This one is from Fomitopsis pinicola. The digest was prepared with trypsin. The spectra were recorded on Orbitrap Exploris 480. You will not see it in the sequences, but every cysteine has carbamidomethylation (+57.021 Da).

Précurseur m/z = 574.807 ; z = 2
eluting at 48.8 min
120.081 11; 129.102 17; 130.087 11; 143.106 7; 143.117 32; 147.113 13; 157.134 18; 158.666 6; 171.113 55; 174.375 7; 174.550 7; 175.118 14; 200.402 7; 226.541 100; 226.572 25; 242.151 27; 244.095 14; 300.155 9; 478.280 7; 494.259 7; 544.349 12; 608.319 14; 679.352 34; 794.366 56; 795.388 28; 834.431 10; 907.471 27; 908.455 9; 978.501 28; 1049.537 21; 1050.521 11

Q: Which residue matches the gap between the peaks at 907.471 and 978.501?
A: The two peaks differ by 71.030; this matches alanine (A), residue mass 71.037.

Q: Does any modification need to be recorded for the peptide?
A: Nope.

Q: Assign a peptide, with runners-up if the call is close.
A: VAALDANAFTR (prob. 0.99)

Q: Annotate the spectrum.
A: 120.08 imm. F, 143.12 a2+, 171.11 b2+, 175.12 y1+, 242.15 b3+, 300.16 int ALD, 608.32 y5+, 679.35 y6+, 907.47 y8+, 978.50 y9+, 1049.54 y10+